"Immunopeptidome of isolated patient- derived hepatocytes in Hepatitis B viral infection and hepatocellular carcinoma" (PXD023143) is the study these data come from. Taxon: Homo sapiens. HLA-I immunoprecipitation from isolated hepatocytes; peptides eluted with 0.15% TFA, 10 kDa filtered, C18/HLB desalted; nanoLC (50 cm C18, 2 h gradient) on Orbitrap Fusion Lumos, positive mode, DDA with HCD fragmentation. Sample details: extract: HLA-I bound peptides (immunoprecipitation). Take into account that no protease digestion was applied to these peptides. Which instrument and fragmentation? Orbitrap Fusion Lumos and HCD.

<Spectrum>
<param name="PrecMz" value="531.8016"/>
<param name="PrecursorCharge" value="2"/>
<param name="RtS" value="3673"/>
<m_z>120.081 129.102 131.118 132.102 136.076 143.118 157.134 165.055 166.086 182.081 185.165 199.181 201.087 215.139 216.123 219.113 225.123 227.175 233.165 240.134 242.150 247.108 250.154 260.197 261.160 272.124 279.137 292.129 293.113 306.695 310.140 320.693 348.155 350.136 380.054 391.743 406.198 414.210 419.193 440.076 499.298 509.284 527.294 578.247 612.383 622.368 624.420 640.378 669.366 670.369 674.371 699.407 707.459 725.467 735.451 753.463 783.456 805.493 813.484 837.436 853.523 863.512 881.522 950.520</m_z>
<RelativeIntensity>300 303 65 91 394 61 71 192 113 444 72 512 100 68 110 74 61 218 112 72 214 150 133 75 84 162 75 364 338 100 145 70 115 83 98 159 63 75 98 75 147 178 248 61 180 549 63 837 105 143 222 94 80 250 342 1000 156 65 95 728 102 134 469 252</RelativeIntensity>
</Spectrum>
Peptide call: EQRLILQY (0.99)
Theoretical neutral mass: 1061.5869 Da | Mass error: +1.6 ppm | Matched intensity: 58% | Bond coverage: 6 of 7 | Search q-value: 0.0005 | Protein match: DDB1- and CUL4-associated factor 1 (DCAF1, Q9Y4B6) | Protein positions: 326-333 | Organism: Homo sapiens | Order taken from the database: E1-Q2
Assignments:
136.076	immonium Y
182.081	y1+
199.181	int. LI-CO
227.175	int. LI
242.150	int. LQ
292.129	y2-H2O+
293.113	y2-NH3+
310.140	y2+
320.693	b5++
406.198	y3-NH3+
414.210	b3+
499.298	a4+
509.284	b4-H2O+
527.294	b4+
612.383	a5+
622.368	b5-H2O+
640.378	b5+
725.467	a6+
735.451	b6-H2O+
753.463	b6+
805.493	y6+
853.523	a7+
863.512	b7-H2O+
881.522	b7+